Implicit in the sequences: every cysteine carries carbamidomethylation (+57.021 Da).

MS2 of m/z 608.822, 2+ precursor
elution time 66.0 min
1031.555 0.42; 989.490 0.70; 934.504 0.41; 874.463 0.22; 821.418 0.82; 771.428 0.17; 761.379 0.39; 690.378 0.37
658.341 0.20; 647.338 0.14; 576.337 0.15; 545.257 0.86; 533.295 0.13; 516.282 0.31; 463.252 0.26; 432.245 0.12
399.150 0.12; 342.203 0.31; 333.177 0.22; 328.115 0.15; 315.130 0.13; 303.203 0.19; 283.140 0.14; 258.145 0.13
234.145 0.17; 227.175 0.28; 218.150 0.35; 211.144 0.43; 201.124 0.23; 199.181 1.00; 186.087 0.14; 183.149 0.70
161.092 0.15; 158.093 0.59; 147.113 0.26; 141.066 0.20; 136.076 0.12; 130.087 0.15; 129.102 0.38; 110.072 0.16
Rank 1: NAPLMNLTQSK
Probability: 0.99
Modified residues: none
Formula: C51H89N15O17S
Monoisotopic mass: 1215.6282 Da
Share of listed intensity explained: 37%
Bond coverage: 8 of 10
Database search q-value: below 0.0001
Source protein: Holo-[acyl-carrier-protein] synthase (acpS, A0AAI8MLG7)
Order taken from the database: N1-A2, T8-Q9
Peak assignments:
  147.113 y1
  234.145 y2
  463.252 y4
  576.337 y5
  690.378 y6
  821.418 y7
  934.504 y8
  1031.555 y9
  516.282 y9^2+
  186.087 b2
  283.140 b3
  129.102 y1-18
  130.087 y1-17
  158.093 a2
Probable co-eluting peptide: LLDINNTEGVK [z=2] - b2 227.175, y3 303.203, b3 342.203, y4 432.245, y5 533.295, y6 647.338, y7 761.379, y8 874.463, y9 989.490

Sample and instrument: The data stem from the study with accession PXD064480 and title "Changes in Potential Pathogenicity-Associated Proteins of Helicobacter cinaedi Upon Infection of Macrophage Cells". Sample source (organism): Helicobacter cinaedi CCUG 18818 = ATCC BAA-847. Experimental condition: strain: ATCC BAA-847. The digestion used trypsin. Analysis was carried out on Q Exactive HF.